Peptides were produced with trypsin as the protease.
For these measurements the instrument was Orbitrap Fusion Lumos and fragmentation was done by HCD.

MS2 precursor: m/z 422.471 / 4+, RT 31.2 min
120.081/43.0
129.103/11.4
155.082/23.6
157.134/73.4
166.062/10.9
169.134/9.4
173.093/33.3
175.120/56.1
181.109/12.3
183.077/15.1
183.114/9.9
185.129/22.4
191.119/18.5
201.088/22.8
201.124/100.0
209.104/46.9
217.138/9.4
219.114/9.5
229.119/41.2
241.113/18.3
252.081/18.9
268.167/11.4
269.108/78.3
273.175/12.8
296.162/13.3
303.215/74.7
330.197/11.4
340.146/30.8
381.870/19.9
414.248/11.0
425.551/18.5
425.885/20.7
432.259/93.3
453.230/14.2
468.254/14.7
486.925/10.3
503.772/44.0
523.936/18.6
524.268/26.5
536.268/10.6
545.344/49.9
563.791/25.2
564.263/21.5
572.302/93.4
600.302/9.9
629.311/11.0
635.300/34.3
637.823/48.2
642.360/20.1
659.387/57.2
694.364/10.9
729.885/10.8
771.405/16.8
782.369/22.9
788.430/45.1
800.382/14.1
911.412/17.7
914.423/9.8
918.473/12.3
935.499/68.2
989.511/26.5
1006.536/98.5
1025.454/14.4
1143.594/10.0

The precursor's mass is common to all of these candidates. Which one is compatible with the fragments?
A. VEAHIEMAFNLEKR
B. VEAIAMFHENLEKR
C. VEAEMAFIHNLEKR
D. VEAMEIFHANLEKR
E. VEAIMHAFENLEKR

Answer: E (VEAIMHAFENLEKR).

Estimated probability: 0.99
Annotation: 175.120 -> y1 +R, 303.215 -> y2 +K, 432.259 -> y3 +E, 545.344 -> y4 +L, 273.175 -> y4++, 659.387 -> y5 +N, 330.197 -> y5++, 788.430 -> y6 +E, 935.499 -> y7 +F, 468.254 -> y7++, 1006.536 -> y8 +A, 503.772 -> y8++, 1143.594 -> y9 +H, 572.302 -> y9++, 381.870 -> y9+++, 637.823 -> y10++ +M, 425.551 -> y10+++, 694.364 -> y11++ +I, 729.885 -> y12++ +A, 486.925 -> y12+++, 229.119 -> b2 +VE, 414.248 -> y3-H2O, 642.360 -> y5-NH3, 771.405 -> y6-NH3, 918.473 -> y7-NH3, 989.511 -> y8-NH3, 563.791 -> y9-NH3++, 629.311 -> y10-NH3++, 201.124 -> a2, 157.134 -> internal AI-CO, 173.093 -> internal EA-CO, 181.109 -> internal HA-CO, 183.077 -> internal EA-H2O, 185.129 -> internal AI, 191.119 -> internal AF-CO, 201.088 -> internal EA, 209.104 -> internal HA, 219.114 -> internal AF, 241.113 -> internal MH-CO, 269.108 -> internal MH, 340.146 -> internal MHA, 453.230 -> internal AIMH, 120.081 -> immonium F, 425.885 -> y10+++ M+1